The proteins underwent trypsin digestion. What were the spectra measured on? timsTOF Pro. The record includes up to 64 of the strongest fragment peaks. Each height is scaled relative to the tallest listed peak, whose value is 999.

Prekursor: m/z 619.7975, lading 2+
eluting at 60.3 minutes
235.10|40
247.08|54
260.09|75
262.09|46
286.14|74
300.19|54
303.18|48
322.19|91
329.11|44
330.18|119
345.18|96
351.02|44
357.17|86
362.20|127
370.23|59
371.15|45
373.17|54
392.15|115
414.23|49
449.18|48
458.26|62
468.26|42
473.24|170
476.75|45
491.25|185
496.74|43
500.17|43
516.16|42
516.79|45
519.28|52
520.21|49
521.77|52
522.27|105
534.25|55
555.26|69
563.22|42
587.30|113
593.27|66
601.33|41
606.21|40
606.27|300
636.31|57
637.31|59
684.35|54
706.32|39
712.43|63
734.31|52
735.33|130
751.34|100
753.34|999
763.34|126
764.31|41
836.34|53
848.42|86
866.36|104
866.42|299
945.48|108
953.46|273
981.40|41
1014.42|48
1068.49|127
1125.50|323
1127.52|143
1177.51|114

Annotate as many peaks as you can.
- 362.20: y4
- 491.25: y5
- 606.27: y6
- 753.34: y7
- 866.42: y8
- 953.46: y9
- 1068.49: y10
- 1125.50: y11
- 286.14: b3
- 373.17: b4
- 345.18: y4-NH3
- 473.24: y5-H2O
- 735.33: y7-H2O
- 848.42: y8-H2O
- 260.09: internal GDS

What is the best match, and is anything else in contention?
IGDSLFDEAGSK
Estimated probability: 99%

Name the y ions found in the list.
y4, y5, y6, y7, y8, y9, y10 and y11.

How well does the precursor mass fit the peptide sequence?
The theoretical value, m/z 619.7986, yields a relative error of -1.8 ppm.

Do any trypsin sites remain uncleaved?
There are none.